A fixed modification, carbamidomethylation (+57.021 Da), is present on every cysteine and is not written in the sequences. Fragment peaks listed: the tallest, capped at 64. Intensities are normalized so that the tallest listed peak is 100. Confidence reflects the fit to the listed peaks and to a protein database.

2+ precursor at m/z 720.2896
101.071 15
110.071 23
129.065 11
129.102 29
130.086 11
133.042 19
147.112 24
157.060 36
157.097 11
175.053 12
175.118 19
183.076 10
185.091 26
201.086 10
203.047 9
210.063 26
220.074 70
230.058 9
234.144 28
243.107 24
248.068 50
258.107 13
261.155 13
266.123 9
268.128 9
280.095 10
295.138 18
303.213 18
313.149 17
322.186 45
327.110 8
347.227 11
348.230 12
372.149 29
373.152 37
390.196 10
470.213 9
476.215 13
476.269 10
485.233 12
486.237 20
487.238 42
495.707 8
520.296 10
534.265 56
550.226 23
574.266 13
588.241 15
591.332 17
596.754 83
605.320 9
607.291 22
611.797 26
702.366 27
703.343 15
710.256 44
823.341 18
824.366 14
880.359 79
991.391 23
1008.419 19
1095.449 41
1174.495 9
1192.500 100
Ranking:
1. CSPSQGLCCNEK (99%)
Mods: only the fixed ones
Calculated mass: 1438.5639 Da
Share of listed intensity explained: 52%
Cleavages seen: 9 of 11
Protein: ADAM10 endopeptidase (LOC116308772, A0A6P8J5X0)
Location: 502-513
Order taken from the database: C1-S2, N10-E11
Annotated peaks: 101.071: Q immonium | 129.102: y1-H2O | 130.086: y1-NH3 | 133.042: a1 | 147.112: y1 | 157.097: internal SP-CO | 185.091: internal SP | 220.074: a2 | 230.058: b2-H2O | 248.068: b2 | 295.138: internal PSQ-H2O | 313.149: internal PSQ | 327.110: b3-H2O | 390.196: y3 | 495.707: y8-H2O++ | 550.226: y4 | 588.241: y10-NH3++ | 596.754: y10++ | 710.256: y5 | 823.341: y6 | 880.359: y7 | 991.391: y8-NH3 | 1008.419: y8 | 1095.449: y9 | 1174.495: y10-H2O | 1192.500: y10

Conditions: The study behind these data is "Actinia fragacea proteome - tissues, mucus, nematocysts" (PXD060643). The specimen is from Actinia fragacea. Conditions of this sample: extract: SDT buffer protein extract, trypsin digest. Protein cleavage by trypsin. Tandem mass spectra were obtained on Q Exactive HF.